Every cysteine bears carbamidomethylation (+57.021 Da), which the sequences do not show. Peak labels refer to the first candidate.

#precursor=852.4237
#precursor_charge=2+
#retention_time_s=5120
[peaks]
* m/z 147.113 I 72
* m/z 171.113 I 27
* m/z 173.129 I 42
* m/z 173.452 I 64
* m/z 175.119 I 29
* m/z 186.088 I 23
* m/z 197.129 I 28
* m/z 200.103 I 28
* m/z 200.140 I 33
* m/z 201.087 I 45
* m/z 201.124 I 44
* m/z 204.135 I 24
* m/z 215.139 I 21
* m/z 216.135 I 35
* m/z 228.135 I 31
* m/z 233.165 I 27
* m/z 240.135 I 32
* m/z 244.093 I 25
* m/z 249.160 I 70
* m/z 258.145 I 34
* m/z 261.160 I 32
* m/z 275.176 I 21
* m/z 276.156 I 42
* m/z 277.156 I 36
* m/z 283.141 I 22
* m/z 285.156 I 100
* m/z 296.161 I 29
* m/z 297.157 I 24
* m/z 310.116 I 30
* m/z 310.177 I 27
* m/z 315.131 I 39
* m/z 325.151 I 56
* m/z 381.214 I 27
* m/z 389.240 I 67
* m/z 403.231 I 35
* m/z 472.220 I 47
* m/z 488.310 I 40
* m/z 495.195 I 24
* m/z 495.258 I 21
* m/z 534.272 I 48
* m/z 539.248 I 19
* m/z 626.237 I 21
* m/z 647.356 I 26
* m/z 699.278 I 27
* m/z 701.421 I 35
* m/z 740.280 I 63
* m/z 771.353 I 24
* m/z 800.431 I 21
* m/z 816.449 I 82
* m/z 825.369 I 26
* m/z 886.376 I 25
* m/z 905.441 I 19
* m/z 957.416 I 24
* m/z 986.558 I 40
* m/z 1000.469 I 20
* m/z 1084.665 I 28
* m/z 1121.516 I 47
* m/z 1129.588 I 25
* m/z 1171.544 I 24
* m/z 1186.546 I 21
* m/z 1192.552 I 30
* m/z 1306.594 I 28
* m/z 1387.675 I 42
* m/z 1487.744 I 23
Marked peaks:
y1 +K: 147.113
y4 +NAA: 403.231
y5 +M: 534.272
y6 +I: 647.356
y8 +EE: 905.441
y10 +SE: 1121.516
y11 +A: 1192.552
y12 +N: 1306.594
b2 +IG: 171.113
b3 +N: 285.156
y2-H2O: 200.140
y2-NH3: 201.124
b4-NH3: 381.214
b5-NH3: 495.258
Candidates, best first:
1. IGNLNASEEEIMNAAK - 0.90
Monoisotopic mass: 1702.8196 Da
Matched intensity: 25%
Cleavages seen: 10 of 15
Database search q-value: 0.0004
Neutral mass: 1702.833 Da

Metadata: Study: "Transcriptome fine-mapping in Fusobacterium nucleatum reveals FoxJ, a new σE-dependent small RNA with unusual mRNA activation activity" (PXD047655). Species sampled: Fusobacterium nucleatum subsp. nucleatum ATCC 23726. The sample: strain: ATCC 23726; material: cells; genome: NZ_CP028109.1. Enzyme: trypsin. The peptide ions were fragmented by HCD; the mass spectrometer was Orbitrap Fusion.